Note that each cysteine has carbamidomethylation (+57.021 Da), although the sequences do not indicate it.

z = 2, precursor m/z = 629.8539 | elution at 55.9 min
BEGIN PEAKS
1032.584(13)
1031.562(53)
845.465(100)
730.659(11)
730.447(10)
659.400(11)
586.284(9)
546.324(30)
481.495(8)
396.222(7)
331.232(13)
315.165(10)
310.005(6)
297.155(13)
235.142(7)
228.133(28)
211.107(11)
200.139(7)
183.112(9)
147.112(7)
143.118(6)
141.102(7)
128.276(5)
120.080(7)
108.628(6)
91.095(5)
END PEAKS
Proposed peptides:
  LNSVDALSQALK [almost certain, 99%]
Modifications: none; Chemical formula: C54H95N15O19; Calculated monoisotopic mass: 1257.6929 Da; Protein: Peptidase C1A papain C-terminal domain-containing protein (GSPATT00015550001, A0DCA5); Taxon: Paramecium tetraurelia; Residues whose order the peaks leave open: L1-N2, S8-Q9, A10-L11
Annotation: 147.112 y1+; 200.139 a2+; 211.107 b2-NH3+; 228.133 b2+; 297.155 b3-H2O+; 315.165 b3+; 331.232 y3+; 396.222 b4-H2O+; 546.324 y5+; 659.400 y6+; 730.447 y7+; 845.465 y8+; 1031.562 y10+

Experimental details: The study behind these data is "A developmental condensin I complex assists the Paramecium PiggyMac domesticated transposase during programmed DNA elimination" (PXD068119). The specimen is from Paramecium tetraurelia. Enzyme: trypsin. The instrument used was timsTOF Pro 2.